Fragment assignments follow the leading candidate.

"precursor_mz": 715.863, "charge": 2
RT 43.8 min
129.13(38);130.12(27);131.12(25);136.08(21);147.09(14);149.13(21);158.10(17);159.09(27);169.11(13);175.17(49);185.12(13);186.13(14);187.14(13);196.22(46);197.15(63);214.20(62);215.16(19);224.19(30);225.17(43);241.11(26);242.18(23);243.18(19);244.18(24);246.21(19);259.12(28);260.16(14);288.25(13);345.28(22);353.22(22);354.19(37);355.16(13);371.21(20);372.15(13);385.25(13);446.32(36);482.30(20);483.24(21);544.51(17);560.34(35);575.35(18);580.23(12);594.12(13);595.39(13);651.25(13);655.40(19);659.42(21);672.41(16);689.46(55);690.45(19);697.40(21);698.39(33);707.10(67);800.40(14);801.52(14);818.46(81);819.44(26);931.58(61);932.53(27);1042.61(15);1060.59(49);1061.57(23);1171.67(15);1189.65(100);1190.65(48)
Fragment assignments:
ion	m/z
y1 +R	175.17
y2 +L	288.25
y3 +G	345.28
y4 +T	446.32
y5 +E	575.35
y6 +N	689.46
y7 +E	818.46
y8 +L	931.58
y9 +E	1060.59
y10 +E	1189.65
b2 +QL	242.18
b3 +E	371.21
y6-NH3	672.41
y7-H2O	800.40
y9-H2O	1042.61
y10-H2O	1171.67
b2-H2O	224.19
b2-NH3	225.17
b3-H2O	353.22
b3-NH3	354.19
b4-H2O	482.30
b4-NH3	483.24
b5-H2O	595.39
a2	214.20
prec-H2O(2+)	707.10
b3-NH3 13C	355.16
y6 13C	690.45
y7 13C	819.44
y8 13C	932.53
y9 13C	1061.57
y10 13C	1190.65
Rank 1: QLEELENETGLR
Confidence: firm
Formula: C59H99N17O24; Intensity explained: 59%; Measured neutral mass: 1429.711 Da; Order taken from the database: Q1-L2

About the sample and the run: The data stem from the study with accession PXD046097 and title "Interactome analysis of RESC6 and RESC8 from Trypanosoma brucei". The material is from Trypanosoma brucei. The sample: strain: procyclic form 29-13; material: mitochondrial extract; extract: streptavidin pulldown of biotinylated proteins; genotype: parental (no TurboID). Digested with trypsin. Which instrument and fragmentation? Orbitrap Fusion Lumos and HCD. The fragment scans are low resolution (about ±0.5 m/z).